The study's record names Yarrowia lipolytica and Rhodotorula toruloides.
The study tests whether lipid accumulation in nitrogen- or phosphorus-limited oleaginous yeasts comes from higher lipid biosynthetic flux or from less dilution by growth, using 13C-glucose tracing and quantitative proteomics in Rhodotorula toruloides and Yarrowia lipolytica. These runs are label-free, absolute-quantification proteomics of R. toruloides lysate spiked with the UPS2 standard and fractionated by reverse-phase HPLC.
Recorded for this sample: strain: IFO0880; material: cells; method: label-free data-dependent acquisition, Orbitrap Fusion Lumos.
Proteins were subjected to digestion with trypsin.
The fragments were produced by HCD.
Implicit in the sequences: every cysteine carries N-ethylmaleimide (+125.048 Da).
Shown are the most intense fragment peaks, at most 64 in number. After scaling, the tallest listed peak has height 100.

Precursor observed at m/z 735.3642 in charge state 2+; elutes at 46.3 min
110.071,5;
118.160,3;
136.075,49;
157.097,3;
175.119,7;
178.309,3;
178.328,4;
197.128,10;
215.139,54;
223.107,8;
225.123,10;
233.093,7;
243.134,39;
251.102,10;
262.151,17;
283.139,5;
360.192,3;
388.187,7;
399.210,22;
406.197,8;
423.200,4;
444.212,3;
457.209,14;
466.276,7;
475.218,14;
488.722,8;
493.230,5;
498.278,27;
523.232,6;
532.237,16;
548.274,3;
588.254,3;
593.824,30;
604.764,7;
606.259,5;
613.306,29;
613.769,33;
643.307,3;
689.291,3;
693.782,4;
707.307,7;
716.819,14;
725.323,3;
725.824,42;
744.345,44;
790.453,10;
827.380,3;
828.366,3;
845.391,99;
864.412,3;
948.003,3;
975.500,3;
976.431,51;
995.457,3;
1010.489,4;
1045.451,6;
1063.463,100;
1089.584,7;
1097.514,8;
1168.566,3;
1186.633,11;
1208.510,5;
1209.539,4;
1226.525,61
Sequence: LSTASDNATFLSSR - tentative, 60% or LTSASDNATFLSSR - doubtful, 10% or none of these - doubtful, 30%
Measured neutral mass: 1468.714 Da
Fragment annotation (top candidate): y2 = 262.151 | y10 = 1097.514 | y1 = 175.119 | y9 = 1010.489 | y11 = 1168.566